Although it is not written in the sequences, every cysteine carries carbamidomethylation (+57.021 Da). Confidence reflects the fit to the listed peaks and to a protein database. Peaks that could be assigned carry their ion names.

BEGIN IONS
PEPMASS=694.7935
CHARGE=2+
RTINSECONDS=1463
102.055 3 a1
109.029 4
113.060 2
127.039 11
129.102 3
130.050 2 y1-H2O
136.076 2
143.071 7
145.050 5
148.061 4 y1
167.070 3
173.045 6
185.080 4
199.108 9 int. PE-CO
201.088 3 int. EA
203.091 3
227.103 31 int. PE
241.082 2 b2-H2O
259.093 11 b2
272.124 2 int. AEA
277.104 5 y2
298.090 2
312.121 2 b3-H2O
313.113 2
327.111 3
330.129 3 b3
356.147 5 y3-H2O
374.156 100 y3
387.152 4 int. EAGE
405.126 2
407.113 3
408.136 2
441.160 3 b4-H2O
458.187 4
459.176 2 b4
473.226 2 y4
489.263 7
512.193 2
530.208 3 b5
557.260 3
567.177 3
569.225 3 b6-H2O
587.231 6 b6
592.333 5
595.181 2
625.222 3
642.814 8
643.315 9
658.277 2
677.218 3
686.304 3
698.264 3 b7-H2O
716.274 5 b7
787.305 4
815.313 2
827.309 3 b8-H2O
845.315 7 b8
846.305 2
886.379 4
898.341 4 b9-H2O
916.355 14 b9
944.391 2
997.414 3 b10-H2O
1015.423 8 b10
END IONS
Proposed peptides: {"EEAEAGEEAVPEE": 0.99}
PTMs: none; Chemical formula: C56H85N13O28; Precursor mass error: +7.0 ppm; Matched intensity: 66%; Protein: Chromogranin-A (CHGA, P10645); Protein positions: 235-247; Organism: Homo sapiens

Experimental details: Species: Homo sapiens. Recorded for this sample: genotype: wild type. The analysis was done without digesting the sample with a protease. For these measurements the instrument was Orbitrap Exploris 480.